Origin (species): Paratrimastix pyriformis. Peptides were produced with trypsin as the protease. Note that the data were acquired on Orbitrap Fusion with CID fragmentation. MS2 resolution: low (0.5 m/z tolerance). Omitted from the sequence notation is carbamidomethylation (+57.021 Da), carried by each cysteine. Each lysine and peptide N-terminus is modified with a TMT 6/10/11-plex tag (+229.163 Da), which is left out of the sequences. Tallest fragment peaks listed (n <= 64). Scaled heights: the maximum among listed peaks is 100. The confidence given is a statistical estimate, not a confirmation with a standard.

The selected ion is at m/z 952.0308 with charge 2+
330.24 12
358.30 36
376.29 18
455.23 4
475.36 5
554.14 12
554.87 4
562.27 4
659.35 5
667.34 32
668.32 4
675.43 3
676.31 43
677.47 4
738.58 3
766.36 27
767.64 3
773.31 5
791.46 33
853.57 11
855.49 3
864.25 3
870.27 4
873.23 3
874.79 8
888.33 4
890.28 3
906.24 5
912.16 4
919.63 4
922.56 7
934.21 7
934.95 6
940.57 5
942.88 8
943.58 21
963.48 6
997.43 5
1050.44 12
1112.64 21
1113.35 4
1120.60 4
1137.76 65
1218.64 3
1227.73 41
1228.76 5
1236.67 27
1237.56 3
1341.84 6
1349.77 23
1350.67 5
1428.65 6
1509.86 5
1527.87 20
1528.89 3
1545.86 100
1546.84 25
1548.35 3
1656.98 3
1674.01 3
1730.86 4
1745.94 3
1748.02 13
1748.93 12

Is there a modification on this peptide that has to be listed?
No.

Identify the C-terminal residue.
Lysine, written K.

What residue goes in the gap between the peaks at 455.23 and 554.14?
The residue mass of valine (V) is 99.07, which matches the gap of 98.91.

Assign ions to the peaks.
- a1, 330.24
- b1, 358.30
- y1, 376.29
- b2, 455.23
- y2, 475.36
- b3, 554.14
- y3, 562.27
- y4-NH3, 659.35
- b4, 667.34
- b4 iso1, 668.32
- y11^2, 675.43
- y4, 676.31
- y4 iso1, 677.47
- a5, 738.58
- b5, 766.36
- y5, 791.46
- b6, 853.57
- b7-H2O, 922.56
- b7, 940.57
- parent-H2O^2, 942.88
- y7, 963.48
- b8, 997.43
- y8, 1050.44
- b9, 1112.64
- y9-NH3, 1120.60
- y9, 1137.76
- y10-H2O, 1218.64
- b10, 1227.73
- b10 iso1, 1228.76
- y10, 1236.67
- y10 iso1, 1237.56
- b11, 1341.84
- y11, 1349.77
- y11 iso1, 1350.67
- b12, 1428.65
- b13-H2O, 1509.86
- b13, 1527.87
- y13, 1545.86
- y13 iso1, 1546.84

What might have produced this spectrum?
QPVLVSSGDDNSVK
ID confidence: 0.99

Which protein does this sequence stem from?
U3 small nucleolar RNA-associated protein 21 (PAPYR_10225, A0ABQ8U6E8), residues 907 to 920.